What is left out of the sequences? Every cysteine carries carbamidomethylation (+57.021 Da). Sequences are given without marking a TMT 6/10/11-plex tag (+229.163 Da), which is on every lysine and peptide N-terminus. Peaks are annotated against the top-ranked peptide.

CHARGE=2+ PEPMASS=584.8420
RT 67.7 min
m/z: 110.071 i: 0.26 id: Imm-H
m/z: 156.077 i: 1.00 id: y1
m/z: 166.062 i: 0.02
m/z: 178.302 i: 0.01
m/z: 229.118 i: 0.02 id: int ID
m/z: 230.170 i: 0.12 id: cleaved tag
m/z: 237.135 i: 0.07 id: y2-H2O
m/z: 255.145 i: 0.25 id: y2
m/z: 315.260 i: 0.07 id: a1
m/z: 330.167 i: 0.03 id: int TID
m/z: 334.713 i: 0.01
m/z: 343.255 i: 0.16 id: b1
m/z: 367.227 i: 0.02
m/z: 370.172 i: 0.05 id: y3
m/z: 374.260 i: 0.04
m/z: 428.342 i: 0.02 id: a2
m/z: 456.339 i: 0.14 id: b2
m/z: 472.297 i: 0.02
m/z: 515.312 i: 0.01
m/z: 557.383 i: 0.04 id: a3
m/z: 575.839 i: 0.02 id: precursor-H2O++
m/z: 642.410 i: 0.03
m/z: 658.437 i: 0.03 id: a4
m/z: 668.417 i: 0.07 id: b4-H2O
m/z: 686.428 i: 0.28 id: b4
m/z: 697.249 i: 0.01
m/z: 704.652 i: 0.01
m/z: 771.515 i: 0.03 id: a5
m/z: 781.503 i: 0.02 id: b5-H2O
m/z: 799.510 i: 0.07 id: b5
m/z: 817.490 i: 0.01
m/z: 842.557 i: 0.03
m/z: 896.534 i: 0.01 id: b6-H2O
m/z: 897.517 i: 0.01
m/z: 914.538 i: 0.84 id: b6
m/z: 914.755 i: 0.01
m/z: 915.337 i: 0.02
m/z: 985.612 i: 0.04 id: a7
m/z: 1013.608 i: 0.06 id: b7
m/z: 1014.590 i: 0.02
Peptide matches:
* LLETIDVH, probability 99%
Molecular formula: C50[13C]4H90N11[15N]O16; Calculated monoisotopic mass: 1167.6702 Da; Explained intensity: 93%; Bonds covered: 6 of 7; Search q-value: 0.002; Termini: one end was not made by the enzyme

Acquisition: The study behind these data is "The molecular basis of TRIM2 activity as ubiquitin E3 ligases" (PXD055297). The study's record names Homo sapiens and Mus musculus. Sample details: method: TMT isobaric labelling, high pH reversed-phase fractionation, nanoLC-MS/MS DDA; fraction: fraction 10. Proteolytic enzyme: trypsin. Tandem mass spectra were obtained by HCD.